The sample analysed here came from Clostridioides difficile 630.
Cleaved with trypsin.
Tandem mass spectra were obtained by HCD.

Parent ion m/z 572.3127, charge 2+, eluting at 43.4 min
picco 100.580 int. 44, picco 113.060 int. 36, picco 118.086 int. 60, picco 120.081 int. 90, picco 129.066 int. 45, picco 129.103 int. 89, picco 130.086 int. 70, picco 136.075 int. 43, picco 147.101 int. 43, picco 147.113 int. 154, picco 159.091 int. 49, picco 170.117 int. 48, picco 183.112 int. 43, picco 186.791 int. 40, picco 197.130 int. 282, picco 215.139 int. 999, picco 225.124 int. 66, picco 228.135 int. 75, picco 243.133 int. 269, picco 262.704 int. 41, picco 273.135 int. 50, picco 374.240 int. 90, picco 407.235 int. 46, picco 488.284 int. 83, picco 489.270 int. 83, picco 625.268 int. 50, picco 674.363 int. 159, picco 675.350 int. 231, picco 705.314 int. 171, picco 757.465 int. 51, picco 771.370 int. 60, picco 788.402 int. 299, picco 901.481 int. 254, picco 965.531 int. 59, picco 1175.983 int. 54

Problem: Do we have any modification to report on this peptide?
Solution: None to report.

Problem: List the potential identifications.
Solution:
1) EILNWNNIK	0.99

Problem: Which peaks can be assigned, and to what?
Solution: 129.103 y1-H2O, 130.086 y1-NH3, 147.113 y1, 159.091 W immonium, 215.139 a2, 225.124 b2-H2O, 228.135 int(LN), 243.133 b2, 374.240 y3, 488.284 y4, 674.363 y5, 771.370 y6-NH3, 788.402 y6, 901.481 y7

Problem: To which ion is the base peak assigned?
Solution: The identity of the m/z 215.139 peak is a2: the first 2 residues (EI), charge 1+, minus CO.

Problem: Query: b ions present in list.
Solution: b2.

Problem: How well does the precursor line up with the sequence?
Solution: Theoretical m/z = 572.3115, thus error = +2.1 ppm.